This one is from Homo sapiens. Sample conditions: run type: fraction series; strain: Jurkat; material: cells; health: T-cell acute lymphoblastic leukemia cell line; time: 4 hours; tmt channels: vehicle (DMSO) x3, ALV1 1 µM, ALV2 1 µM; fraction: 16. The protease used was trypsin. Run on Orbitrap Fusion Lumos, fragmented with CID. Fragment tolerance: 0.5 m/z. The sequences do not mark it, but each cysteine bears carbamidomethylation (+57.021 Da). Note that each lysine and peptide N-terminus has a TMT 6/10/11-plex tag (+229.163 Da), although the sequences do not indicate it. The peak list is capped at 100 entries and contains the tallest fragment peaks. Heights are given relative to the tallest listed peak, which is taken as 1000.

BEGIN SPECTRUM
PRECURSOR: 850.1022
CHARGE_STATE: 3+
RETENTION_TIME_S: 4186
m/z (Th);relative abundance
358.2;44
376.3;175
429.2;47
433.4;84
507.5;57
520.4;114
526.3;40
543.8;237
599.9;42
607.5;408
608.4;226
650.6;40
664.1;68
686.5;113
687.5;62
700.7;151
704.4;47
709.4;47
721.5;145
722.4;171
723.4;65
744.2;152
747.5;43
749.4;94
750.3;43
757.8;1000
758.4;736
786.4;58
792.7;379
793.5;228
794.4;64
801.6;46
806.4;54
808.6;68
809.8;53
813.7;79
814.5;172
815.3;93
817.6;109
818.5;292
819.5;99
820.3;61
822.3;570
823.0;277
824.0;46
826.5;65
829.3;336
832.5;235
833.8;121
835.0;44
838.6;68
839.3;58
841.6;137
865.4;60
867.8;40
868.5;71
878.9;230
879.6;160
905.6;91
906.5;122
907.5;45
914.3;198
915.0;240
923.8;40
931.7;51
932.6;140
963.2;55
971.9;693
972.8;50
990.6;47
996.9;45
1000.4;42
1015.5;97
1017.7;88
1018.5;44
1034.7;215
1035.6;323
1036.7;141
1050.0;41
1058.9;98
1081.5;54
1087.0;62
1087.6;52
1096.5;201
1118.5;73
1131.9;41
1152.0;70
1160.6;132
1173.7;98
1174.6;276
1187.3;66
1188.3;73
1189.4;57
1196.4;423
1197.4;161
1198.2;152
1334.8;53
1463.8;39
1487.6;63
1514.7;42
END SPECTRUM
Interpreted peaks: {"y1": 376.3, "y2": 433.4, "y3": 520.4, "y4": 607.5, "y5": 721.5, "y6": 792.7, "y7": 905.6, "y8": 1034.7, "y14 2+": 867.8, "y18 2+": 1096.5, "b2": 429.2, "b4": 686.5, "b7 2+": 543.8, "b10 2+": 700.7, "b11": 1514.7, "b11 2+": 757.8, "b12 2+": 822.3, "b13 2+": 878.9, "b15 2+": 971.9, "b17 2+": 1058.9, "y5-NH3": 704.4, "y8-NH3": 1017.7, "b4 iso1": 687.5, "y6 iso1": 793.5, "y8-NH3 iso1": 1018.5}
What it could be:
1. QAQQ(+0.98)ERDELADEIANSSGK | low
2. QAQ(+0.98)QERDELADEIANSSGK | very low
Organism: Homo sapiens